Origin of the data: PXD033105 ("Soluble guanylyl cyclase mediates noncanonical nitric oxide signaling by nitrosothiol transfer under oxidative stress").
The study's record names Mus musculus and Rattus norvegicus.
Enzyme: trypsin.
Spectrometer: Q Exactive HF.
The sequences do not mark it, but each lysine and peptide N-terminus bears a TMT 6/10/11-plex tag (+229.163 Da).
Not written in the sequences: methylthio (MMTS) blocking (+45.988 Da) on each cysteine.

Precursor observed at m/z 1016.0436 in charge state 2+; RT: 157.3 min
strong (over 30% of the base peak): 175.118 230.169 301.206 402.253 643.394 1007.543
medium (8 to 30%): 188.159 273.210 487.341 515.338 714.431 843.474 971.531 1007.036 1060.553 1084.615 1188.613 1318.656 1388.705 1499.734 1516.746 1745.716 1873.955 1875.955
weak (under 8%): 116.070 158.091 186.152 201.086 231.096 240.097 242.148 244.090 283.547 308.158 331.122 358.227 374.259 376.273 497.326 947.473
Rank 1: ATLQAEQLSNELVTER, probability 99%
PTMs: only the fixed ones | Calculated monoisotopic mass: 2030.0847 Da | Bond coverage: 9 of 15 | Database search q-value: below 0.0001 | Protein match: Myosin-11 (Fragments) (Myh11, Q63862) | Species: Rattus norvegicus | Precursor neutral mass: 2030.073 Da | Residues whose order the peaks leave open: S9-E15
Peak labels: 175.12 (y1) | 947.47 (y8) | 1060.55 (y9) | 1188.61 (y10) | 1388.71 (y12) | 1516.75 (y13) | 301.21 (b1) | 402.25 (b2) | 515.34 (b3) | 643.39 (b4) | 714.43 (b5) | 843.47 (b6) | 971.53 (b7) | 1084.62 (b8) | 158.09 (y1-NH3) | 1499.73 (y13-NH3) | 497.33 (b3-H2O) | 273.21 (a1) | 374.26 (a2) | 487.34 (a3) | 1007.04 (prec-H2O^2) | 201.09 (internal-AE) | 231.10 (internal-TE) | 242.15 (internal-LQ) | 244.09 (internal-NE) | 331.12 (internal-SNE) | 230.17 (intact tag) | 1007.54 (prec-H2O^2+i)